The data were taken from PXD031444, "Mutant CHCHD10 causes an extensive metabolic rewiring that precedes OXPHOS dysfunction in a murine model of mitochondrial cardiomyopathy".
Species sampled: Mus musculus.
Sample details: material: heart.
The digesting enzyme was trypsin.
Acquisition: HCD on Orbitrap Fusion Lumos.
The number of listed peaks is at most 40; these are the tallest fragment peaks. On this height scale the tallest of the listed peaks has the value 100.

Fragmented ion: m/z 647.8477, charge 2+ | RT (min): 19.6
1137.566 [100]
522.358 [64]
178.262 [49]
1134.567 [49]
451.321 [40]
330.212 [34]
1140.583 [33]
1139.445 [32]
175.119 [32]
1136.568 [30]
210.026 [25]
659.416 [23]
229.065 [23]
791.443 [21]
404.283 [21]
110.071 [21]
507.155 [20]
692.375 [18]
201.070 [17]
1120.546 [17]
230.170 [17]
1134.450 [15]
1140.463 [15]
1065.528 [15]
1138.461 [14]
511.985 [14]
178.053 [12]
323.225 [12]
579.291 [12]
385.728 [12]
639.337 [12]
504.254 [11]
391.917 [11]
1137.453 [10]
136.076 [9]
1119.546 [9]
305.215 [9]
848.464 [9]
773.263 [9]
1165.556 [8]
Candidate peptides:
1. [TMTpro]-NC[Carbamidomethyl]LVGSGQR (confidence 90%)
PTMs: a TMTpro tag on the N-terminus and carbamidomethylation on C2 | Formula: C46[13C]7H92N16[15N]2O17S | Error: +1.9 ppm | Order not shown by the fragments: N1-C2, S6-Q8
Peaks accounted for: 175.119 = y1 | 305.215 = tag ion | 504.254 = y5 | 579.291 = b2 | 639.337 = precursor-NH3(2+) | 692.375 = b3 | 791.443 = b4 | 848.464 = b5